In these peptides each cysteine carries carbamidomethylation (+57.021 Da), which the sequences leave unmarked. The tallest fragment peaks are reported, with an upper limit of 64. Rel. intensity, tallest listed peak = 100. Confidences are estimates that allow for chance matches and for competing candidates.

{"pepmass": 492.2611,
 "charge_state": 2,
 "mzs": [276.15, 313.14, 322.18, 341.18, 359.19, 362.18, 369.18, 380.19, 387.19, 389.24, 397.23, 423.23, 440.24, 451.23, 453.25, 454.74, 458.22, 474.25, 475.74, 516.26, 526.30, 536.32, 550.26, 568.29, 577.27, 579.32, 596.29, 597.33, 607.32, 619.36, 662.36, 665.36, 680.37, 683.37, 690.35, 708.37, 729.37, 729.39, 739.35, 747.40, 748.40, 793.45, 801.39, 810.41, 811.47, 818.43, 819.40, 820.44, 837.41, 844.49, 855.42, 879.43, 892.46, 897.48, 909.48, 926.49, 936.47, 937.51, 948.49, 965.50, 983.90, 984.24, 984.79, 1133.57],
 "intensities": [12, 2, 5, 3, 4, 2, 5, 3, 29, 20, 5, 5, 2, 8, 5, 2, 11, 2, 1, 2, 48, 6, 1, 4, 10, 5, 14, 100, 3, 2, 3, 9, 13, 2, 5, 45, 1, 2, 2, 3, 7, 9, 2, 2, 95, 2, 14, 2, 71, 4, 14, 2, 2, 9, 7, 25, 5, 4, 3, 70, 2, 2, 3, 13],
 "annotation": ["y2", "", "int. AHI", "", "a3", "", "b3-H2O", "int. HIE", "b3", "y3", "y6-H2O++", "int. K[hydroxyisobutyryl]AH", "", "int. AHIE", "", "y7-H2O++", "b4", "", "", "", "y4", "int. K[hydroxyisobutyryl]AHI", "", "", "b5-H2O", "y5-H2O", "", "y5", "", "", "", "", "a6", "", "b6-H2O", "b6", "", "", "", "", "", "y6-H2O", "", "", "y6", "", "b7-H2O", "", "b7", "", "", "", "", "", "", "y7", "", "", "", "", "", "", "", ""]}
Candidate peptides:
#1 GDK[hydroxyisobutyryl]AHIEK	0.90
Mods: hydroxyisobutyrylation on K3 | Formula: C42H70N12O15 | Theoretical neutral mass: 982.5084 Da | Intensity explained: 72% | Backbone bonds with an ion: 7 of 7 | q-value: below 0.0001 | Protein: 60 kDa heat shock protein, mitochondrial (Hspd1, P63038) | Organism: Mus musculus | Order taken from the database: none

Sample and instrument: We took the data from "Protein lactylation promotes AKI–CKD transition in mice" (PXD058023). The sample under study is from Mus musculus. Conditions of this sample: material: kidney. The proteins underwent trypsin digestion. Spectra from timsTOF Pro. Charge deconvolution was applied to those fragments whose charge was readable.